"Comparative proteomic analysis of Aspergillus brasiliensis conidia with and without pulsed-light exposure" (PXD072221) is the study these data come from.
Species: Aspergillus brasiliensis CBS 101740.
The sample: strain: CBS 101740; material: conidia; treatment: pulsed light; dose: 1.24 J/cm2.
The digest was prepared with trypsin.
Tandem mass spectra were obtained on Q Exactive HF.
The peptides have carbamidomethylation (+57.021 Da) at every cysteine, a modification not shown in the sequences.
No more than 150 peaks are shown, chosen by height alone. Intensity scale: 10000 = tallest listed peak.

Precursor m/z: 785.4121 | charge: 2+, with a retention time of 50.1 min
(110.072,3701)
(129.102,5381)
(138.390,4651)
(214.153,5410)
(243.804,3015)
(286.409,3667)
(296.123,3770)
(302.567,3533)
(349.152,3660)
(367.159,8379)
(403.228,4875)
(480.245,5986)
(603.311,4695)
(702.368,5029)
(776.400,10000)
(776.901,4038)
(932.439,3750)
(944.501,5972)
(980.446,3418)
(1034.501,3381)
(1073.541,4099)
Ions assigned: y1-H2O at 129.102, b3-NH3 at 296.123, b4-NH3 at 367.159, y4 at 403.228, b5-NH3 at 480.245, y6 at 603.311, y7 at 702.368, parent-H2O++ at 776.400, parent-H2O++ iso1 at 776.901, y9 at 944.501, y10 at 1073.541
First choice: QPSALEIEVAEAQGK
Posterior probability: 0.90
Elemental formula: C67H112N18O25; Monoisotopic mass: 1568.8046 Da; Error: +3.2 ppm; Share of listed intensity explained: 62%; Protein match: Flavodoxin-like domain-containing protein (ASPBRDRAFT_40184, A0A1L9UTN1); Species: Aspergillus brasiliensis; Precursor neutral mass: 1568.810 Da